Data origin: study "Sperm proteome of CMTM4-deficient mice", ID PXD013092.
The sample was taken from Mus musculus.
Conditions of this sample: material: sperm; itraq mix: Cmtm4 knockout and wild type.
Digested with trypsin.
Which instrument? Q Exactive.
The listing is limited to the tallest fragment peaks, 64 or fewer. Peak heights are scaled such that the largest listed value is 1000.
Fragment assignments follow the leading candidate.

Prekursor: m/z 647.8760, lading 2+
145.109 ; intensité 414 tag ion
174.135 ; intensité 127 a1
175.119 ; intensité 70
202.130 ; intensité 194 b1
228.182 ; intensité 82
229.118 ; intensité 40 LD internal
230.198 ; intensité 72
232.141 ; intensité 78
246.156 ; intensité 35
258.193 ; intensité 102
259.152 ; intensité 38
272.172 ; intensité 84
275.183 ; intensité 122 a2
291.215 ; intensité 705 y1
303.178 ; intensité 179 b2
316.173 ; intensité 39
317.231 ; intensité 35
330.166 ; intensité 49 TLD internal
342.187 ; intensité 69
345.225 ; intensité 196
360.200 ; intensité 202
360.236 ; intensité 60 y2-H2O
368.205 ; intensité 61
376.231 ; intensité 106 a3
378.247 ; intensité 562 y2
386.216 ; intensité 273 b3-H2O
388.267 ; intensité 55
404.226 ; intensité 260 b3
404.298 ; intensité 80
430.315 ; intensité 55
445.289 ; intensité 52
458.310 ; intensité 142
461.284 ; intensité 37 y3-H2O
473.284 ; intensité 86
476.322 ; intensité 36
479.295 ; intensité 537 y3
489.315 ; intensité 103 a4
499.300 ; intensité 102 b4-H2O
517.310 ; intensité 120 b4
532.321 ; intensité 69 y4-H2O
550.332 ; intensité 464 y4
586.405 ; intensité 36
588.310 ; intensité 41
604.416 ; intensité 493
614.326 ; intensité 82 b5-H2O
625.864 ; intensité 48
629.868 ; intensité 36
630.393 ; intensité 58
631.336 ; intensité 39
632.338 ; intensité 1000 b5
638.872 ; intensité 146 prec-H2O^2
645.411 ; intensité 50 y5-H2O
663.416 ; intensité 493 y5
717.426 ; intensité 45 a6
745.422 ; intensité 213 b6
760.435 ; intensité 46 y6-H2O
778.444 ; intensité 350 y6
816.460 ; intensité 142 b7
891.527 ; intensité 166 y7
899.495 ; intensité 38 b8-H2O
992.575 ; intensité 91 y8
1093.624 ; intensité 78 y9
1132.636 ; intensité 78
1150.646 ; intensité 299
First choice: [iTRAQ4plex]-GTTLDLATSK[iTRAQ4plex] (99%)
PTMs: an iTRAQ 4-plex tag on the N-terminus and an iTRAQ 4-plex tag on K10
Explained intensity: 73%
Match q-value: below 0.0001
Taxon: Mus musculus
Neutral mass: 1293.737 Da